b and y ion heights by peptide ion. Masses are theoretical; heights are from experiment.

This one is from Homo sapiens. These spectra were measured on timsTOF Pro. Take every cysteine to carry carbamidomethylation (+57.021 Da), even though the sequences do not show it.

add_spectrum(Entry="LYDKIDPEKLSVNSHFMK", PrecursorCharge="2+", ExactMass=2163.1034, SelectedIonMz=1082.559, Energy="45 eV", mass=np.array([425.222, 520.277, 562.281, 649.313, 748.388, 763.356, 1062.540, 1102.578, 1401.762, 1416.730]), RelativeIntensity=np.array([14.9, 100.0, 38.8, 16.4, 49.2, 41.8, 53.7, 74.6, 62.7, 16.4]), annotation=["y3", "b4", "y4", "y5", "b6", "y6", "y9", "b9", "b12", "y12"])

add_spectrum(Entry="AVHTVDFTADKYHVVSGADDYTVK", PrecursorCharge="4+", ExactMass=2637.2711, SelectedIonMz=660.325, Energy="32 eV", mass=np.array([246.181, 308.172, 347.229, 409.219, 436.219, 478.222, 508.288, 510.292, 527.756, 593.299, 623.315, 625.319, 645.820, 674.830, 727.352, 740.346, 743.360, 770.383, 791.399, 792.894, 811.383, 848.912, 868.405, 871.431, 884.431, 885.944, 914.455, 955.437, 1008.489, 1054.505, 1057.495, 1066.003, 1153.573, 1185.590]), RelativeIntensity=np.array([30.3, 43.4, 35.4, 58.6, 51.5, 55.6, 42.4, 70.7, 50.5, 67.7, 69.7, 70.7, 29.3, 56.5, 63.6, 33.3, 100.0, 43.4, 43.4, 68.7, 45.5, 76.8, 68.7, 21.2, 77.8, 39.4, 25.2, 26.3, 36.4, 57.6, 21.2, 28.3, 10.1, 10.1]), annotation=["y2", "b3", "y3", "b4", "b8^2", "y9^2", "b5", "y4", "y10^2", "b11^2", "b6", "y5", "y12^2", "b12^2", "y13^2", "y6", "b13^2", "b7", "y14^2", "b14^2", "y7", "y15^2", "y8", "b8", "y16^2", "b16^2", "b17^2", "y9", "y18^2", "y10", "b10", "y19^2", "y11", "b11"])

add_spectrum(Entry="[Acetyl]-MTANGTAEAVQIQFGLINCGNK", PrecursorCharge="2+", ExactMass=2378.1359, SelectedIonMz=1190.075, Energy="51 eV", mass=np.array([318.177, 346.143, 460.186, 478.208, 517.208, 592.251, 618.255, 689.292, 818.335, 889.372, 988.440, 1263.651, 1391.710]), RelativeIntensity=np.array([37.2, 36.4, 100.0, 34.7, 19.0, 59.5, 19.8, 62.8, 34.7, 30.6, 33.1, 33.1, 60.4]), annotation=["y3", "b3", "b4", "y4", "b5", "y5", "b6", "b7", "b8", "b9", "b10", "y11", "y12"])

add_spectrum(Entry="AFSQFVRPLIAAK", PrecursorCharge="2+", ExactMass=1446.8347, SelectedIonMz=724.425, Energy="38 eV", mass=np.array([218.150, 219.113, 289.187, 306.145, 402.271, 434.203, 515.355, 581.272, 612.408, 680.340, 768.509, 836.441, 867.577, 1014.646, 1046.578, 1142.704, 1159.662, 1229.736, 1230.699, 1301.736]), RelativeIntensity=np.array([100.0, 83.9, 100.0, 60.5, 93.8, 18.5, 12.3, 56.8, 58.0, 56.8, 61.7, 45.7, 54.3, 71.6, 85.2, 60.5, 64.2, 28.4, 33.3, 28.4]), annotation=["y2", "b2", "y3", "b3", "y4", "b4", "y5", "b5", "y6", "b6", "y7", "b7", "y8", "y9", "b9", "y10", "b10", "y11", "b11", "b12"])

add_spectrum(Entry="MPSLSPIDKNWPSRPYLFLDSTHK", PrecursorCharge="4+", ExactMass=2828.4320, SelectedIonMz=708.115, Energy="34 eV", mass=np.array([284.172, 316.133, 350.685, 385.219, 424.219, 429.217, 472.251, 480.761, 516.249, 562.293, 587.278, 613.301, 635.318, 700.362, 726.385, 732.386, 780.912, 841.412, 847.431, 873.952, 930.973, 969.507, 992.011, 995.021, 1052.534, 1065.546, 1083.550, 1157.603, 1201.119, 1301.177]), RelativeIntensity=np.array([19.6, 30.4, 44.6, 22.8, 7.1, 12.5, 23.4, 25.5, 22.3, 11.4, 41.8, 11.4, 19.6, 6.0, 5.4, 18.5, 100.0, 13.0, 12.5, 21.2, 23.4, 26.1, 25.0, 33.7, 24.5, 6.0, 11.4, 16.3, 6.0, 33.7]), annotation=["y2", "b3", "y6^2", "y3", "y7^2", "b4", "y4", "y8^2", "b5", "y9^2", "y5", "b6", "b11^2", "y6", "b7", "y12^2", "y13^2", "b8", "y7", "y14^2", "y15^2", "b9", "b17^2", "y16^2", "y17^2", "b18^2", "b10", "y19^2", "y20^2", "y22^2"])

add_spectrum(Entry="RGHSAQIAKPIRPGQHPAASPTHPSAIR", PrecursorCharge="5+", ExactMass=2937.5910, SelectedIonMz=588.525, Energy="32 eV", mass=np.array([272.166, 288.203, 319.162, 340.696, 351.189, 359.240, 375.704, 411.222, 438.221, 439.746, 446.272, 483.262, 509.258, 518.780, 543.325, 554.299, 602.825, 637.316, 658.389, 671.355, 680.384, 750.401, 781.432, 799.455, 812.421, 821.438, 867.985, 878.484, 947.014, 949.533, 952.030, 965.516, 995.540, 1031.064, 1036.553, 1095.106, 1107.591, 1204.643]), RelativeIntensity=np.array([36.7, 9.5, 18.5, 9.1, 29.8, 18.5, 22.2, 18.2, 17.1, 22.5, 46.9, 8.7, 12.7, 19.3, 100.0, 15.3, 22.9, 39.3, 16.0, 27.6, 31.6, 9.8, 4.0, 8.4, 14.2, 27.6, 19.3, 17.1, 9.5, 8.4, 13.8, 10.9, 4.0, 9.1, 15.6, 11.6, 7.6, 17.1]), annotation=["y5^2", "y2", "b6^2", "y6^2", "b3", "y3", "b7^2", "b8^2", "b4", "y8^2", "y4", "y9^2", "b5", "y10^2", "y5", "y11^2", "y12^2", "b6", "b12^2", "y13^2", "y6", "b7", "y7", "b15^2", "y16^2", "b8", "b16^2", "y8", "y18^2", "b9", "b18^2", "y9", "y19^2", "b20^2", "y10", "y21^2", "y11", "y12"])